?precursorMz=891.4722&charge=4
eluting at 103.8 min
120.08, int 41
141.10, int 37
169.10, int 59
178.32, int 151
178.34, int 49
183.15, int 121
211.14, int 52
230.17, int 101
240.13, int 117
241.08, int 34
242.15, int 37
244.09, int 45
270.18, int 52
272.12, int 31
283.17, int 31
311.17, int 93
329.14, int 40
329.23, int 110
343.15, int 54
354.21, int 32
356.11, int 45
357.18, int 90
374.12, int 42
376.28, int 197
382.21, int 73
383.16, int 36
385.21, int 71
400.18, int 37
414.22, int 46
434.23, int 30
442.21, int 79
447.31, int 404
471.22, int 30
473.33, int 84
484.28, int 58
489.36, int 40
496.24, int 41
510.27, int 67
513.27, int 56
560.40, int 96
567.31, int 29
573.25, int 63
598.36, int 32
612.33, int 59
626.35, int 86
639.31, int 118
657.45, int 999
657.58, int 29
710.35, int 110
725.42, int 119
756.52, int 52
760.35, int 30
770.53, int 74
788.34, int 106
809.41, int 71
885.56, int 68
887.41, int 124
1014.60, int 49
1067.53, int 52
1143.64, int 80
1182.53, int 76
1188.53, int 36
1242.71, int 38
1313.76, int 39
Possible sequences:
1) IQDVGLVPMGGVMSGAVPAAAAQEAVEEDIPIAK(tmt) (highly likely, 90%)
Mods: a TMT 6/10/11-plex tag on K34; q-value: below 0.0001; Order not shown by the fragments: I1-Q2, V4-G5, P8-E24
Marked peaks:
141.10: internal-PA-CO
169.10: internal-PA
183.15: internal-IP-CO
211.14: internal-IP
230.17: intact tag
240.13: internal-PAA
242.15: b2
244.09: internal-QD
270.18: internal-VGL
272.12: internal-DVG
311.17: internal-PAAA
329.14: internal-AQE
329.23: y4++
356.11: internal-EED-H2O
357.18: b3
374.12: internal-EED
376.28: y1
382.21: internal-PAAAA
385.21: internal-DVGL
400.18: internal-QDVG
442.21: internal-PMGGV
447.31: y2
496.24: b5-NH3
510.27: internal-PAAAAQ
513.27: b5
560.40: y3
573.25: internal-PMGGVM
598.36: a6
626.35: b6
657.45: y4
725.42: b7
770.53: y5
885.56: y6
1014.60: y7
1143.64: y8
1242.71: y9
1313.76: y10

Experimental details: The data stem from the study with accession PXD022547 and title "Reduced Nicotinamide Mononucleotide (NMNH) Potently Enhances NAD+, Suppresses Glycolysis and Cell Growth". In terms of species, the sample is from Homo sapiens. Experimental condition: material: cultured cells. Proteins were digested with trypsin. Setup: Orbitrap Fusion Lumos, HCD.